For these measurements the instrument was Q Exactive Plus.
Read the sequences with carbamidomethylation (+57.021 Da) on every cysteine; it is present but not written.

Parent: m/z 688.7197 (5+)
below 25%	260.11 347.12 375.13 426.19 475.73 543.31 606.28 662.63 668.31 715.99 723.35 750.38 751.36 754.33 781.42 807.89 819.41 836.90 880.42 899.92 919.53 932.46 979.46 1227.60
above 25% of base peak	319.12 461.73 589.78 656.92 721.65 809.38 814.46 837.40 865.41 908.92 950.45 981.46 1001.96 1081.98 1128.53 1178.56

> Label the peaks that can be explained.
int. CW-CO 319.12, int. CW 347.12, int. DVC 375.13, b_8^2 426.19, b_9^2 475.73, b_11^2 589.78, y_17^3 606.28, y_18^3 668.31, y_19^3 721.65, y_14^2 750.38, b_7 754.33, y_15^2 807.89, y_7 809.38, y_16^2 865.41, y_8 880.42, y_17-H2O^2 899.92, y_17^2 908.92, b_9 950.45, y_9 981.46, y_18^2 1001.96, y_19^2 1081.98, y_10 1128.53, b_11 1178.56, y_11 1227.60

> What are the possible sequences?
AQQMHTGPVLDVCWSDDGSKVFTASCDKTAK - almost certain, 99%

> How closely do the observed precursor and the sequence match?
Error in ppm: -0.6 (calculated m/z 688.7201).